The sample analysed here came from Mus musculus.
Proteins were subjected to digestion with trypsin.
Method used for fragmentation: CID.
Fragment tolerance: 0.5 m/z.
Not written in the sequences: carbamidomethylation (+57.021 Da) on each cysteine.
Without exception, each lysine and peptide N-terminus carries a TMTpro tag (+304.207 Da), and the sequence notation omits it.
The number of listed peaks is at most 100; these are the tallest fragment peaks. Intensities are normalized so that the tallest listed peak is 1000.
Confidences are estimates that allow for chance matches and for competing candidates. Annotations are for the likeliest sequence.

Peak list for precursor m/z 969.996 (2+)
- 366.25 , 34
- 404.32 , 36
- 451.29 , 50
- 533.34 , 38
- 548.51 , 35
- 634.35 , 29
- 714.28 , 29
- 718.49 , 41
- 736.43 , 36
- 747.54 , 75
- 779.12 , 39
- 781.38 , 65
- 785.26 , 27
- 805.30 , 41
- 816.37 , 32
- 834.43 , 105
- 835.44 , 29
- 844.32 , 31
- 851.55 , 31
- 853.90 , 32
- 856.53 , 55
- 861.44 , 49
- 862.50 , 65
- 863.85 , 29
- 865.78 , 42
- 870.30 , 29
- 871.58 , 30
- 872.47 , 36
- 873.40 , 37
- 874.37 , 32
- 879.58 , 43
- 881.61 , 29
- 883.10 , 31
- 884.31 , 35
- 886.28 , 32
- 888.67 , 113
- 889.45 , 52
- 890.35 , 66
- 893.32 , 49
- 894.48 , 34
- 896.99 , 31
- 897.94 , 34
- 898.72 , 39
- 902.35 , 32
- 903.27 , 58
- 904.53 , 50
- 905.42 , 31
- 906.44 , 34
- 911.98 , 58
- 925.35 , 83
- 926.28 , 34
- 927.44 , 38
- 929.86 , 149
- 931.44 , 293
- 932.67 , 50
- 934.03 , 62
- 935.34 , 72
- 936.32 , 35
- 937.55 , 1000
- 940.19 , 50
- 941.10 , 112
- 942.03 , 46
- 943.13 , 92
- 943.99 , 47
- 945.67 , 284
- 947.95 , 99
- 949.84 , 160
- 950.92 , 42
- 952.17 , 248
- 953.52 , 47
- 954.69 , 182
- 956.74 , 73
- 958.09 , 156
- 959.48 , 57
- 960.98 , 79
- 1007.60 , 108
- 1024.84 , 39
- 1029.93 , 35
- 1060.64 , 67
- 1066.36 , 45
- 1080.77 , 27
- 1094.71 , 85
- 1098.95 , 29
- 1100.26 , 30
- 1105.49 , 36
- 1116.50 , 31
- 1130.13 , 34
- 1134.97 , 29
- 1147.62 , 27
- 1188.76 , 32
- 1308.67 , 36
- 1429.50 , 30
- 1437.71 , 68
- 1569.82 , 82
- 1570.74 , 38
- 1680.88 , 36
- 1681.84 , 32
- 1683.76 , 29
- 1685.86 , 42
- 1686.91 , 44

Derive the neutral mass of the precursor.
Applying (m/z − 1.00728) × 2 yields 1937.977 Da.

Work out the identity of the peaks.
931.44 = b6, 1007.60 = y10-H3PO4, 834.43 = b5, 1094.71 = y11-H3PO4, 1569.82 = b13-H3PO4, 747.54 = b4, 1437.71 = y14-H3PO4, 1060.64 = b7, 781.38 = y8-H3PO4, 861.44 = y8-H2O, 1570.74 = b13-H3PO4 isotope, 533.34 = b2, 404.32 = b1, 1308.67 = y13-H3PO4, 1105.49 = y10, 1188.76 = b9, 816.37 = b5-H2O, 634.35 = b3, 835.44 = b5 isotope

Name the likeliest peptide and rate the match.
VETLSPEGALQAS[Phospho]PR, 99%

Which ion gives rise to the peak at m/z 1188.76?
Ion: b9. m/z: 1188.76. Corresponds to the first 9 residues (VETLSPEGA), charge 1+.

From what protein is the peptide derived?
Forkhead box protein C2 (Foxc2, Q61850), residues 227 to 241.

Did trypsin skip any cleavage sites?
No missed cleavages.

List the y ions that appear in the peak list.
y10.